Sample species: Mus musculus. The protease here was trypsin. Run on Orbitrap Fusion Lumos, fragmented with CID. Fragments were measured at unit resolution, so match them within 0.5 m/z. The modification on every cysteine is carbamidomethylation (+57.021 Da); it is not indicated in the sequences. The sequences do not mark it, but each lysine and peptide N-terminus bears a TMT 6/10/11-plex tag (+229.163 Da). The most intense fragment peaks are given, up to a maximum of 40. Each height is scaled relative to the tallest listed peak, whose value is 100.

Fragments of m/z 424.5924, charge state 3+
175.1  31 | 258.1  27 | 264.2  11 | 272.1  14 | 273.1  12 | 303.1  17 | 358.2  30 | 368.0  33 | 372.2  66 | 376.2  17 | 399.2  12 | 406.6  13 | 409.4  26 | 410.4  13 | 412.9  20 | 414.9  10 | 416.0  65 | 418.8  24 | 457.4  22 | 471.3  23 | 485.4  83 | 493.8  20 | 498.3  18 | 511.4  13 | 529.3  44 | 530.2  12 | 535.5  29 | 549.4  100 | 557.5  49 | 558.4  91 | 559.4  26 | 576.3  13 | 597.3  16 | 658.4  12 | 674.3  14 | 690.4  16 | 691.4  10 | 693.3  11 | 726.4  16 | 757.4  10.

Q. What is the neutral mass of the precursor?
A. With 1.00728 as the proton mass, (m/z − 1.00728) × 3 = 1270.755 Da.

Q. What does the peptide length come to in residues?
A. 8 residues long.

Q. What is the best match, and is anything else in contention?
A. ERVELLQR [0.99]

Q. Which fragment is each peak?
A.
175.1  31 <y1> | 258.1  27 <b2^2+> | 264.2  11 <?> | 272.1  14 <?> | 273.1  12 <?> | 303.1  17 <y2> | 358.2  30 <?> | 368.0  33 <?> | 372.2  66 <b4^2+> | 376.2  17 <?> | 399.2  12 <y3-17> | 406.6  13 <?> | 409.4  26 <?> | 410.4  13 <?> | 412.9  20 <?> | 414.9  10 <?> | 416.0  65 <y3> | 418.8  24 <prec-18^3+> | 457.4  22 <y7^2+> | 471.3  23 <?> | 485.4  83 <b6^2+> | 493.8  20 <?> | 498.3  18 <b2-17> | 511.4  13 <?> | 529.3  44 <y4> | 530.2  12 <y4 isotope> | 535.5  29 <?> | 549.4  100 <b7^2+> | 557.5  49 <?> | 558.4  91 <?> | 559.4  26 <?> | 576.3  13 <?> | 597.3  16 <b3-17> | 658.4  12 <y5> | 674.3  14 <?> | 690.4  16 <?> | 691.4  10 <?> | 693.3  11 <?> | 726.4  16 <?> | 757.4  10 <y6>.

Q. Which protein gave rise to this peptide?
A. Nesprin-1 (Syne1, Q6ZWR6), residues 7755 to 7762.